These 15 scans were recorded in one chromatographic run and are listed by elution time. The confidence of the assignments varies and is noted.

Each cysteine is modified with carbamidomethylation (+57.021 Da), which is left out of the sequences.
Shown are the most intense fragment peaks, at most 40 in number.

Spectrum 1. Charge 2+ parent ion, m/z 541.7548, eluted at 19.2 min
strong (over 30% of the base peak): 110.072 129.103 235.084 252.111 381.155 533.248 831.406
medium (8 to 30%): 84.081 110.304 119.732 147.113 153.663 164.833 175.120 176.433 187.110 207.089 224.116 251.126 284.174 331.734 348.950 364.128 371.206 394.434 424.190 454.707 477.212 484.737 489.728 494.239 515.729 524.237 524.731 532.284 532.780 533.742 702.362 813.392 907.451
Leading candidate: NHEIW[+31.9898]SHK
Confidence: 0.90
Other candidates: none found
Modifications: dioxidation on W5
Formula: C47H67N15O15
Mass error: +0.9 ppm
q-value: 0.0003
Measured neutral mass: 1081.495 Da
Residues the ladder does not order: none
Annotation: y1 = 147.113; y2 = 284.174; y3 = 371.206; y5 = 702.362; y6 = 831.406; y7++ = 484.737; b2 = 252.111; b3 = 381.155; b4 = 494.239; y1-H2O = 129.103; y6-H2O = 813.392; b2-NH3 = 235.084; b3-NH3 = 364.128; b4-NH3 = 477.212; a2 = 224.116; prec-NH3++ = 533.248; Imm-K-NH3 = 84.081; Imm-H = 110.072

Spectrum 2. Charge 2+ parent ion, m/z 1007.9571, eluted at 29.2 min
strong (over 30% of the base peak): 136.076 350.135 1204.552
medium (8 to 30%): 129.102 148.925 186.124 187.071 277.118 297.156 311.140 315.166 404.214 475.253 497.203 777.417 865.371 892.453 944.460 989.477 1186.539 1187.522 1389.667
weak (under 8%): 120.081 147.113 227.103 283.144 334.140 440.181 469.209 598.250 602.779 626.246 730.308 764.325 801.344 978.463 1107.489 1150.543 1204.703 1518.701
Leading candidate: unassigned
Measured neutral mass: 2013.900 Da

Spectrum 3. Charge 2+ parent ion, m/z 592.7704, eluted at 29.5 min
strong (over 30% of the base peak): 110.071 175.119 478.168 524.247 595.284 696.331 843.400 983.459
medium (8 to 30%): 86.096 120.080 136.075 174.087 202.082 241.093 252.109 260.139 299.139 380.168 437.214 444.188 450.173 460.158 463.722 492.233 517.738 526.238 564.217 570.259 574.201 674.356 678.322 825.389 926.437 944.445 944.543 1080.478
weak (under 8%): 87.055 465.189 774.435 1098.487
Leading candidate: NSGT[-18.0106]FTASFDR
Confidence: 0.90
Other candidates: none found
Modifications: dehydration on T4
Formula: C51H73N15O18
Mass error: +0.4 ppm
Measured neutral mass: 1183.526 Da
Residues the ladder does not order: N1-S2, F9-D10
Annotation: y1 = 175.119; y3 = 437.214; y4 = 524.247; y5 = 595.284; y6 = 696.331; y7 = 843.400; y8 = 926.437; y8++ = 463.722; y9 = 983.459; y9++ = 492.233; b2 = 202.082; y6-H2O = 678.322; y7-H2O = 825.389; b3-H2O = 241.093; a1 = 87.055; a2 = 174.087; Imm-F = 120.080

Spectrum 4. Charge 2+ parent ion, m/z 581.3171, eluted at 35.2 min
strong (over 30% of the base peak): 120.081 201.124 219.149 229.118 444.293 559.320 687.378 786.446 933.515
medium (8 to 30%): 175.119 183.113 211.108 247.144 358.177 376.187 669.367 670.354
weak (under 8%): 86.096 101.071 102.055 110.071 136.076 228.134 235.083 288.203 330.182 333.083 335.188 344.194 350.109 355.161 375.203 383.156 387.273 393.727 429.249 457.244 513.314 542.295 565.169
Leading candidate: EVFVQN[+0.9840]GVIR
Confidence: 0.99
Other candidates: none found
Modifications: deamidation on N6
Formula: C52H84N14O16
Mass error: +0.6 ppm
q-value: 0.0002
Source protein: Hemin-binding protein (CTI18_01350, A0A2G8I972)
Organism: Prevotella intermedia
Measured neutral mass: 1160.620 Da
Residues the ladder does not order: E1-V2
Annotation: y1 = 175.119; y2 = 288.203; y3 = 387.273; y4 = 444.293; y5 = 559.320; y6 = 687.378; y6++ = 344.194; y7 = 786.446; y7++ = 393.727; y8 = 933.515; b2 = 229.118; b3 = 376.187; y5-NH3 = 542.295; y6-NH3 = 670.354; b2-H2O = 211.108; b3-H2O = 358.177; b4-H2O = 457.244; a1 = 102.055; a2 = 201.124; internal VF-CO = 219.149; internal VQ = 228.134; internal VF = 247.144; internal FVQ = 375.203; Imm-L/I = 86.096; Imm-Q = 101.071; Imm-F = 120.081

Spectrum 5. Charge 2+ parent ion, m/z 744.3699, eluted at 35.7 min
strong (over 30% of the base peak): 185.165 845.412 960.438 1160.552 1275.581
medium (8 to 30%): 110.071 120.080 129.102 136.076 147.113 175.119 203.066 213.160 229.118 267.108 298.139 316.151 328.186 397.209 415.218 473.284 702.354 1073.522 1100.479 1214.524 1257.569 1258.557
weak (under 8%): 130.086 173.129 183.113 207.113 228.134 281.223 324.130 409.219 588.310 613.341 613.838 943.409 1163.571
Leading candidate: LVDSLDE[+14.0157]NDNLAR
Confidence: 0.90
Other candidates: none found
Modifications: methylation on E7
Formula: C61H102N18O25
Mass error: -0.7 ppm
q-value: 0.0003
Measured neutral mass: 1486.725 Da
Residues the ladder does not order: L1-V2, N10-A12
Annotation: y1 = 175.119; y4 = 473.284; y5 = 588.310; y6 = 702.354; y7 = 845.412; y8 = 960.438; y9 = 1073.522; y10 = 1160.552; y11 = 1275.581; b2 = 213.160; b3 = 328.186; b4 = 415.218; y8-NH3 = 943.409; y11-H2O = 1257.569; y11-NH3 = 1258.557; b4-H2O = 397.209; a2 = 185.165; internal DS = 203.066; internal NL = 228.134; internal LD = 229.118; internal DSL-H2O = 298.139; internal DSL = 316.151

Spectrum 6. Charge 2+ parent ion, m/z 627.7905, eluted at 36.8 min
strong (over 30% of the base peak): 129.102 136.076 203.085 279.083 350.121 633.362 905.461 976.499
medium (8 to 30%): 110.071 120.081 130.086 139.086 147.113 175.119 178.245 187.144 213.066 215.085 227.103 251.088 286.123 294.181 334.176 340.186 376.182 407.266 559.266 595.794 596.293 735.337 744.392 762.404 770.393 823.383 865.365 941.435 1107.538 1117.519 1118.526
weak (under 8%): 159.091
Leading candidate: M[+15.9949]MAE[+14.0157]EPELFK
Confidence: 0.85
Other candidates: none found
Modifications: oxidation on M1 and methylation on E4
Formula: C55H87N11O18S2
Mass error: -0.6 ppm
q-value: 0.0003
Source protein: Urocanate hydratase (hutU, A0A2A6EE48)
Organism: Prevotella intermedia
Measured neutral mass: 1253.566 Da
Residues the ladder does not order: P6-E7
Annotation: y1 = 147.113; y2 = 294.181; y3 = 407.266; y5 = 633.362; y6 = 762.404; y7 = 905.461; y8 = 976.499; y9 = 1107.538; b2 = 279.083; b3 = 350.121; y1-H2O = 129.102; y1-NH3 = 130.086; y6-H2O = 744.392; b2-CH4SO = 215.085; b3-CH4SO = 286.123; a2 = 251.088; prec-CH4SO++ = 595.794; internal MA = 203.085; internal EP = 227.103; internal PEL = 340.186; Imm-F = 120.081

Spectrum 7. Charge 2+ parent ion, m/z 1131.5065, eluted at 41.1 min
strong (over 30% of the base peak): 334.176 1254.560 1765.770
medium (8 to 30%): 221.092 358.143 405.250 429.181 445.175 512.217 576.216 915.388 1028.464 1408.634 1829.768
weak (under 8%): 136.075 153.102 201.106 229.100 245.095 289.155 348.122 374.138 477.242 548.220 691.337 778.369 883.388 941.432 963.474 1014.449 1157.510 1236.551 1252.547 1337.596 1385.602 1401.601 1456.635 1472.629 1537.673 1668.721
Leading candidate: YGLVPM[+15.9949]EAMPESYSAE[+14.0157]NTSR
Confidence: 0.75
Other candidates: YGLVPMEAM[+15.9949]PESYSAE[+14.0157]NTSR [0.10]
Same sequence; the site is what is uncertain.
Measured neutral mass: 2260.998 Da
Annotation (first sequence): y4 = 477.242; y6 = 691.337; y7 = 778.369; y8 = 941.432; y9 = 1028.464; y10 = 1157.510; y11 = 1254.560; y12 = 1385.602; y13 = 1456.635; y16 = 1829.768; y16++ = 915.388; b2 = 221.092; b3 = 334.176; y11-H2O = 1236.551; y15-CH4SO = 1668.721; y16-CH4SO = 1765.770; y16-CH4SO++ = 883.388; internal MP-CO = 201.106; internal MP = 229.100; internal PM[+15.9949] = 245.095; internal M[+15.9949]EA = 348.122; internal MPE = 358.143; internal PM[+15.9949]E = 374.138; internal EAMP = 429.181; internal PM[+15.9949]EA = 445.175; internal PM[+15.9949]EAM = 576.216; Imm-Y = 136.075

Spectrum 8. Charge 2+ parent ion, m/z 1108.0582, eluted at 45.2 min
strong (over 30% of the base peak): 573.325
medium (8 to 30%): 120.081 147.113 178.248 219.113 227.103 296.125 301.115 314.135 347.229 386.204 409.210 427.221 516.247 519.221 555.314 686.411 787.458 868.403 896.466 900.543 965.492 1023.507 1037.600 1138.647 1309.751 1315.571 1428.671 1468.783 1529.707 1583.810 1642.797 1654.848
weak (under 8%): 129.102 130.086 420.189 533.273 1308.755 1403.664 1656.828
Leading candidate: IGN[+0.9840]GAFADCGITHITLPESIK
Confidence: 0.95
Other candidates: none found
Modifications: deamidation on N3
Formula: C97H155N25O32S
Mass error: +1.3 ppm
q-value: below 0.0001
Measured neutral mass: 2214.102 Da
Residues the ladder does not order: I1-N3, G4-F6, G10-I11, P17-E18, S19-I20
Annotation: y1 = 147.113; y3 = 347.229; y5 = 573.325; y6 = 686.411; y7 = 787.458; y8 = 900.543; y9 = 1037.600; y10 = 1138.647; y12 = 1308.755; y13 = 1468.783; y14 = 1583.810; y15 = 1654.848; y18++ = 965.492; b13 = 1315.571; b14 = 1428.671; b15 = 1529.707; b16 = 1642.797; y1-H2O = 129.102; y1-NH3 = 130.086; y5-H2O = 555.314; internal AF = 219.113; internal PE = 227.103; internal PES-H2O = 296.125; internal GN[+0.9840]GA = 301.115; internal PES = 314.135; internal LPES = 427.221; Imm-F = 120.081; y12 isotope = 1309.751

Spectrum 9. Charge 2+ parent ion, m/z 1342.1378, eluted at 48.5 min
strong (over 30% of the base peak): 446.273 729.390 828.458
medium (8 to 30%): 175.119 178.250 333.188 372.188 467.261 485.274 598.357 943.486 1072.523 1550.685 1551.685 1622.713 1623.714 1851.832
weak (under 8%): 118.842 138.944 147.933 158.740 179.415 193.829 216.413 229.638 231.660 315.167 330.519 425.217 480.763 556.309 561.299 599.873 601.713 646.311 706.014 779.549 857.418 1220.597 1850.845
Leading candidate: LALSGGVAYTQAGCN[+0.9840]FEDVPADLSAR
Confidence: 0.65
Other candidates: none found
Measured neutral mass: 2682.261 Da
Annotation: y1 = 175.119; y3 = 333.188; y4 = 446.273; y5 = 561.299; y7 = 729.390; y8 = 828.458; y9 = 943.486; y10 = 1072.523; y14 = 1551.685; y15 = 1622.713; y17 = 1851.832; b7 = 598.357; internal LSGG = 315.167; y15 isotope = 1623.714

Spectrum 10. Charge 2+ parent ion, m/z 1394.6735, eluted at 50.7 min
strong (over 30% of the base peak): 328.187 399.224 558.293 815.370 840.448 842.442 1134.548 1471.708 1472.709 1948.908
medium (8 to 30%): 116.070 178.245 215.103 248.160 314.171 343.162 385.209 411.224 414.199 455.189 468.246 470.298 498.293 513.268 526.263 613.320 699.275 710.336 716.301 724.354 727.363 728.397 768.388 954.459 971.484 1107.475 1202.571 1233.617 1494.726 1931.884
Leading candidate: unknown
Measured neutral mass: 2787.332 Da

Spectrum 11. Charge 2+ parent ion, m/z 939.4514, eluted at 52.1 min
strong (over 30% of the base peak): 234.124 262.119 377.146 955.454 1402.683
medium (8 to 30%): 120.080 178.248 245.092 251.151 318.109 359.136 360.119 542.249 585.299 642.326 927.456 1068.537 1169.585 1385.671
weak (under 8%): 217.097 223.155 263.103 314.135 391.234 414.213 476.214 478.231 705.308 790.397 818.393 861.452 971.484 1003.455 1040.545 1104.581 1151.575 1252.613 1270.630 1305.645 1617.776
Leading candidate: NFDVPTDLDYLHITTN
Confidence: 0.90
Other candidates: none found
Modifications: none
Formula: C84H124N20O29
Mass error: +2.1 ppm
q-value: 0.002
Source protein: Phosphoserine aminotransferase (serC, A0A2D3L5L3)
Organism: Prevotella intermedia
Measured neutral mass: 1876.888 Da
Residues the ladder does not order: N1-F2, P5-D9, Y10-L11, H12-N16
Annotation: y5 = 585.299; y7 = 861.452; y12 = 1402.683; b2 = 262.119; b3 = 377.146; b4 = 476.214; y12-NH3 = 1385.671; b2-NH3 = 245.092; b3-H2O = 359.136; b3-NH3 = 360.119; a2 = 234.124; internal LH-CO = 223.155; internal LH = 251.151; internal FD = 263.103; internal PTD = 314.135; internal YLH = 414.213; internal PTDLD = 542.249; internal PTDLDY = 705.308; Imm-F = 120.080

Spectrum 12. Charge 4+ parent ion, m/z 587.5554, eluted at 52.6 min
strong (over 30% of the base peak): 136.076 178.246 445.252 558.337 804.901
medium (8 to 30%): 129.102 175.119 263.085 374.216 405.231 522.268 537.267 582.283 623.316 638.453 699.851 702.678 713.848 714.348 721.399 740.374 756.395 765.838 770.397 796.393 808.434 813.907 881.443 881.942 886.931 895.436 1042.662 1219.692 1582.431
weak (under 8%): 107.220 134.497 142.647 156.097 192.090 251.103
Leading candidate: KLDAINEYGSILALSYIAAQR with a calcium ion in place of two protons (+37.947 Da); the site is not settled
Confidence: 0.40
Other candidates: none found
Measured neutral mass: 2346.192 Da
Annotation: y1 = 175.119; y3 = 374.216; y4 = 445.252; y5 = 558.337; y6 = 721.399; y7 = 808.434; b13++ = 713.848; b14++ = 770.397; b15++ = 813.907; b16++ = 895.436; b15-H2O++ = 804.901; b16-NH3++ = 886.931; internal SY = 251.103; Imm-Y = 136.076; b13++ isotope = 714.348

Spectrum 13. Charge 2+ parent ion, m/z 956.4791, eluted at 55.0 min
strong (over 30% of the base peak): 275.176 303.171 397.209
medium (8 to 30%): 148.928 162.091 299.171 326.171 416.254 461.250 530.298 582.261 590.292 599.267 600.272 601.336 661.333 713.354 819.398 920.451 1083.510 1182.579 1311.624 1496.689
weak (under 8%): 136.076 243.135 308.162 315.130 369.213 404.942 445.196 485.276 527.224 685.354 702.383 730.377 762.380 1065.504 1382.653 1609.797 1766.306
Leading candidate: [+26.0157]-LYLNAEVYTGTAEWQK
Confidence: 0.85
Other candidates: none found
Modifications: an acetaldehyde adduct on the N-terminus
Mass error: +1.2 ppm
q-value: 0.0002
Measured neutral mass: 1910.944 Da
Residues the ladder does not order: L1-Y2, Q15-K16
Annotation: y2 = 275.176; y3 = 461.250; y4 = 590.292; y5 = 661.333; y6 = 762.380; y7 = 819.398; y8 = 920.451; y9 = 1083.510; y10 = 1182.579; y11 = 1311.624; y12 = 1382.653; y13 = 1496.689; y14 = 1609.797; b2 = 303.171; b3 = 416.254; b4 = 530.298; b5 = 601.336; b6 = 730.377; y9-H2O = 1065.504; b6-NH3 = 713.354; a6 = 702.383; internal LNA = 299.171; internal NAE = 315.130; Imm-Y = 136.076

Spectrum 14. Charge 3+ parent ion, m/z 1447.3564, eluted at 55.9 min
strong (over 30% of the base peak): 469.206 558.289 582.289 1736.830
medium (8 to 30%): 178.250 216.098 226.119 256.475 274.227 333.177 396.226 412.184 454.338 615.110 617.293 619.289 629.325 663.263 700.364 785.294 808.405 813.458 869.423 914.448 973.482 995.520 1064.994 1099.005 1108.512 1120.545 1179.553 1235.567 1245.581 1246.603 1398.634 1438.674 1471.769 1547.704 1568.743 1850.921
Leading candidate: IPANADPSTKPQYMVVDGEDFVDIPAGIYDFCIAAPQADK selected as M+1
Confidence: 0.90
Other candidates: none found
Modifications: only the fixed ones
Formula: C194H292N46O63S2
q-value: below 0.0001
Measured neutral mass: 4339.047 Da (M+1 peak)
Residues the ladder does not order: I1-N4, A5-D6, P7-K10, P11-D17, G18-D20, F21-D23, P25-A26, G27-I28, C32-I33, P36-Q37, A38-K40
Annotation: y3 = 333.177; y5 = 558.289; y6 = 629.325; y7 = 700.364; y9 = 973.482; y10 = 1120.545; y11 = 1235.567; y12 = 1398.634; y14 = 1568.743; y16 = 1736.830; b4 = 396.226; b6 = 582.289; b10 = 995.520; b17++ = 914.448; b20++ = 1064.994; b23++ = 1245.581; b22-NH3++ = 1179.553; internal PQ = 226.119; internal PQAD = 412.184; internal PANAD = 469.206; internal PAGIYD = 617.293; internal PQYMV = 619.289

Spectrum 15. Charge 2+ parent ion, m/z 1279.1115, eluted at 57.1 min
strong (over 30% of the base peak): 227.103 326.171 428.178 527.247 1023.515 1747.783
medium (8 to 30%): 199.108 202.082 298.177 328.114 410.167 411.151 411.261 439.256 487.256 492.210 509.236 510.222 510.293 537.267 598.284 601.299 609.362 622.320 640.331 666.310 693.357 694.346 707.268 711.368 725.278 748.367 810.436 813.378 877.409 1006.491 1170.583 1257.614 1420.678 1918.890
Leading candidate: SNPEVIAVPDDYSFPLFENFEK
Confidence: 0.75
Other candidates: none found
Measured neutral mass: 2556.208 Da
Annotation: y4 = 537.267; y5 = 666.310; y6 = 813.378; y8 = 1023.515; y9 = 1170.583; y10 = 1257.614; y11 = 1420.678; y14 = 1747.783; b2 = 202.082; b4 = 428.178; b5 = 527.247; b6 = 640.331; b7 = 711.368; b8 = 810.436; y8-NH3 = 1006.491; b4-H2O = 410.167; b4-NH3 = 411.151; b5-H2O = 509.236; b5-NH3 = 510.222; b6-H2O = 622.320; b7-H2O = 693.357; b7-NH3 = 694.346; internal PE-CO = 199.108; internal PE = 227.103; internal PEV = 326.171; internal PDD = 328.114; internal PEVI = 439.256; internal PLFE = 487.256; internal PEVIA = 510.293; internal PLFEN = 601.299; internal PEVIAV = 609.362; internal PDDYSF = 725.278; internal PLFENF = 748.367

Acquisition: Species: Prevotella intermedia ATCC 25611 = DSM 20706. Experimental condition: strain: ATCC 25611. Digestion of the proteins employed trypsin. MS used: Orbitrap Fusion Lumos.